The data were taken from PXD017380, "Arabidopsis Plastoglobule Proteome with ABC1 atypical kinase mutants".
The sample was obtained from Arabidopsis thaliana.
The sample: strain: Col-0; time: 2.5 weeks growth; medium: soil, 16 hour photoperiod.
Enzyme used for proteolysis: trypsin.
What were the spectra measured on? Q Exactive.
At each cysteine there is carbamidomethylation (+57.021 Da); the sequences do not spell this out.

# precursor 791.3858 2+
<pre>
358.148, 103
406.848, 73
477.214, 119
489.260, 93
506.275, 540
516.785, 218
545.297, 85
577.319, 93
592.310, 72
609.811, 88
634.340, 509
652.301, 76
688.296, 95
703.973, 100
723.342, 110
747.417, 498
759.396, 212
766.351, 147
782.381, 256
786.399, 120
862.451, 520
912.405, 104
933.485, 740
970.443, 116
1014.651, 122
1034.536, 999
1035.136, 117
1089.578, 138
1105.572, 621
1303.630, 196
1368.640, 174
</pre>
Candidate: TLDM[Oxidation]ATADLGAPAYR - 0.99
Formula: C67H108N18O24S
Share of listed intensity explained: 66%
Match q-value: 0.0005
Measured neutral mass: 1580.757 Da
Fragment annotation:
<pre>
358.148, 103 = ?
406.848, 73 = ?
477.214, 119 = b4
489.260, 93 = ?
506.275, 540 = y4
516.785, 218 = ?
545.297, 85 = ?
577.319, 93 = y5
592.310, 72 = ?
609.811, 88 = ?
634.340, 509 = y6
652.301, 76 = ?
688.296, 95 = ?
703.973, 100 = ?
723.342, 110 = ?
747.417, 498 = y7
759.396, 212 = ?
766.351, 147 = ?
782.381, 256 = parent-H2O²⁺
786.399, 120 = ?
862.451, 520 = y8
912.405, 104 = ?
933.485, 740 = y9
970.443, 116 = ?
1014.651, 122 = ?
1034.536, 999 = y10
1035.136, 117 = ?
1089.578, 138 = ?
1105.572, 621 = y11
1303.630, 196 = ?
1368.640, 174 = ?
</pre>